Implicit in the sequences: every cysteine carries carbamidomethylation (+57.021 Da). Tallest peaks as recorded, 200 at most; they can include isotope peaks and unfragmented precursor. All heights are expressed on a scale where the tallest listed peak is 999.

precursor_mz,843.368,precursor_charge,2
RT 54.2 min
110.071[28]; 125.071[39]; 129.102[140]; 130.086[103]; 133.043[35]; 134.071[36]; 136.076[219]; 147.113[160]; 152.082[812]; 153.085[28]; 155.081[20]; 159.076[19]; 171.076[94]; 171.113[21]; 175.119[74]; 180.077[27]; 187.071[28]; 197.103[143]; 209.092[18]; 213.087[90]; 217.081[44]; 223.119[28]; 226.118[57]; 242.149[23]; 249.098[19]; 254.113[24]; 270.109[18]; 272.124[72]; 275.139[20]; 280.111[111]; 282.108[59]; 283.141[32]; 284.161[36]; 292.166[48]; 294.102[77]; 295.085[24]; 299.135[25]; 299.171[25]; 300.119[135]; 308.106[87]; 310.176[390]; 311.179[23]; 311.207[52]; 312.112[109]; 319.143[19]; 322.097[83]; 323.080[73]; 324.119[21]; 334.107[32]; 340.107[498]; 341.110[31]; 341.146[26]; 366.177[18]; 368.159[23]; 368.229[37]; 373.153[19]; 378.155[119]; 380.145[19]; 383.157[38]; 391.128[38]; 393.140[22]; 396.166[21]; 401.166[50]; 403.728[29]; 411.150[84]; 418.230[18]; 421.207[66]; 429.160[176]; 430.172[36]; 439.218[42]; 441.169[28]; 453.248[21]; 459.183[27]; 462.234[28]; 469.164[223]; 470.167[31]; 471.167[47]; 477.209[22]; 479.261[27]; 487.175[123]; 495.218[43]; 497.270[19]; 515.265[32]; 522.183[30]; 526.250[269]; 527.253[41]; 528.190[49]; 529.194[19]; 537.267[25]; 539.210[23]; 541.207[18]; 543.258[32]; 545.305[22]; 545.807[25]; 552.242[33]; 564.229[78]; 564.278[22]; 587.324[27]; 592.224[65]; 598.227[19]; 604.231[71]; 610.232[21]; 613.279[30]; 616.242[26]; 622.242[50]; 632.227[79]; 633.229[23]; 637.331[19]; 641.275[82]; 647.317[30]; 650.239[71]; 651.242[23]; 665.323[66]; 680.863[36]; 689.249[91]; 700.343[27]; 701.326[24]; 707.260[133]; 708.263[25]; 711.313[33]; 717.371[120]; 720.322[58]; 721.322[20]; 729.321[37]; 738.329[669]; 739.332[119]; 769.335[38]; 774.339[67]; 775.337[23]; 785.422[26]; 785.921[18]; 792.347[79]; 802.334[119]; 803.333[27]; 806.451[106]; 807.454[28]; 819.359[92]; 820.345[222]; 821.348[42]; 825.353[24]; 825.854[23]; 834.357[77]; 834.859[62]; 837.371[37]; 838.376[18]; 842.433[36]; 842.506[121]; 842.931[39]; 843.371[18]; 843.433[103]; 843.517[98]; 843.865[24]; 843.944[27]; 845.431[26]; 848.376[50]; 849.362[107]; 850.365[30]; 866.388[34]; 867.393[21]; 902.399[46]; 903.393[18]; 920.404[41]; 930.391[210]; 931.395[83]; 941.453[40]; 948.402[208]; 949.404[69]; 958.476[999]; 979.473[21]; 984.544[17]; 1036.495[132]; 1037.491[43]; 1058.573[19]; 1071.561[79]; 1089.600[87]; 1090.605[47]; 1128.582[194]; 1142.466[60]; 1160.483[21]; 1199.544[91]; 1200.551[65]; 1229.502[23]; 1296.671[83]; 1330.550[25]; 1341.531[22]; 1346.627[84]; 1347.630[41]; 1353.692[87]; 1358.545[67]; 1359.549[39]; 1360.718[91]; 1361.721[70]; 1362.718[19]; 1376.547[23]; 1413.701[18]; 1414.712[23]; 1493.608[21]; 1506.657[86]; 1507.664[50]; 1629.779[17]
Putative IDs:
1) [Acetyl]-HCFYGLQPDSEYK | 99%
Modified residues: acetylation on the N-terminus
Elemental formula: C76H104N18O24S
Calculated monoisotopic mass: 1684.7192 Da
Explained intensity: 59%
Protein: Collagen alpha-1(XIV) chain (COL14A1, Q05707)
Protein positions: 972-984
Stretches of unproven order: none
Fragment matches:
147.11	y1 +K
310.18	y2 +Y
439.22	y3 +E
526.25	y4 +S
641.28	y5 +D
738.33	y6 +P
866.39	y7 +Q
979.47	y8 +L
1036.50	y9 +G
1346.63	y11 +FY
1506.66	y12 +C
180.08	b1 +[Acetyl]-H
340.11	b2 +C
487.18	b3 +F
650.24	b4 +Y
707.26	b5 +G
820.35	b6 +L
948.40	b7 +Q
1160.48	b9 +PD
1376.55	b11 +SE
129.10	y1-H2O
130.09	y1-NH3
292.17	y2-H2O
421.21	y3-H2O
720.32	y6-H2O
848.38	y7-H2O
849.36	y7-NH3
322.10	b2-H2O
469.16	b3-H2O
632.23	b4-H2O
689.25	b5-H2O
802.33	b6-H2O
930.39	b7-H2O
1142.47	b9-H2O
1229.50	b10-H2O
1358.55	b11-H2O
152.08	a1
312.11	a2
459.18	a3
622.24	a4
792.35	a6
920.40	a7
834.36	precursor-H2O++
843.37	precursor++
171.11	int GL
213.09	int PD
217.08	int SE
226.12	int QP
242.15	int LQ
280.11	int CF-CO
282.11	int PDS-H2O
299.17	int GLQ
300.12	int PDS
308.11	int CF
341.15	int QPD
368.16	int FYG
380.15	int SEY
429.16	int PDSE
462.23	int YGLQ
471.17	int CFY
528.19	int CFYG
592.22	int PDSEY
110.07	imm H
133.04	imm C(cam)
136.08	imm Y
153.09	a1 isotope
311.18	y2 isotope
341.11	b2 isotope
470.17	b3-H2O isotope
527.25	y4 isotope
529.19	int CFYG isotope
633.23	b4-H2O isotope
651.24	b4 isotope
708.26	b5 isotope
721.32	y6-H2O isotope
739.33	y6 isotope
803.33	b6-H2O isotope
821.35	b6 isotope
834.86	precursor-H2O++ isotope
843.87	precursor++ isotope
850.37	y7-NH3 isotope
867.39	y7 isotope
931.40	b7-H2O isotope
949.40	b7 isotope
1037.49	y9 isotope
1347.63	y11 isotope
1359.55	b11-H2O isotope
1507.66	y12 isotope

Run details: The sample was prepared from Homo sapiens. Experimental condition: clinical group: histologically normal; time: adult; material: testis; extract: SDS-PAGE gel protein fractionation; method: gel fractionation, LTQ Orbitrap Elite; fraction: 03. Protein digestion was performed with trypsin. Fragmentation type: HCD.